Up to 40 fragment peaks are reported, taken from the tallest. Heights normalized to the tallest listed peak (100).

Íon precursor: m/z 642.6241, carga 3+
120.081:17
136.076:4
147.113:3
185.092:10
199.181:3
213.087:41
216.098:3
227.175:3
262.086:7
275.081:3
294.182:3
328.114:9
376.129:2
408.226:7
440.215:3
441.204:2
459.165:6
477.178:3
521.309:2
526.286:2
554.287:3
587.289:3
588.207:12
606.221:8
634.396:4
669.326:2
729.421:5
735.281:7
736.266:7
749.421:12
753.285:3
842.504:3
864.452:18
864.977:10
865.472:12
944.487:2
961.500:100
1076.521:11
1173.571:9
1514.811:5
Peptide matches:
1. TC(+57.02)NTEFPDPDDLLNFK: very high
Modified residues: carbamidomethylation on C2
Molecular formula: C84H124N20O30S
Precursor error: -0.4 ppm
Matched intensity: 86%
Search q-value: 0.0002
Measured neutral mass: 1924.850 Da
Residues the ladder does not order: T1-C2
Identified fragments: 120.081 immonium F, 147.113 y(1), 185.092 int(PD-28), 199.181 int(LL-28), 213.087 int(PD), 216.098 int(NT), 227.175 int(LL), 262.086 b(2), 275.081 int(C(+57.02)N), 294.182 y(2), 328.114 int(DPD), 376.129 b(3), 408.226 y(3), 459.165 b(4)-18, 477.178 b(4), 521.309 y(4), 554.287 int(PDDLL), 587.289 y(10)^2+, 588.207 b(5)-18, 606.221 b(5), 634.396 y(5), 735.281 b(6)-18, 736.266 b(6)-17, 749.421 y(6), 753.285 b(6), 864.452 y(7), 961.500 y(8), 1076.521 y(9), 1173.571 y(10)

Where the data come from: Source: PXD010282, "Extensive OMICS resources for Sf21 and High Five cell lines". The study's record names Spodoptera frugiperda and Trichoplusia ni. Sample conditions: strain: High Five; material: cells; extract: tryptic peptides, high pH reversed-phase prefractionated; method: MaxQuant Andromeda peak list, HCD FTMS. Protease for the digest: trypsin. The software merged each recognised isotope cluster into one peak at charge 1.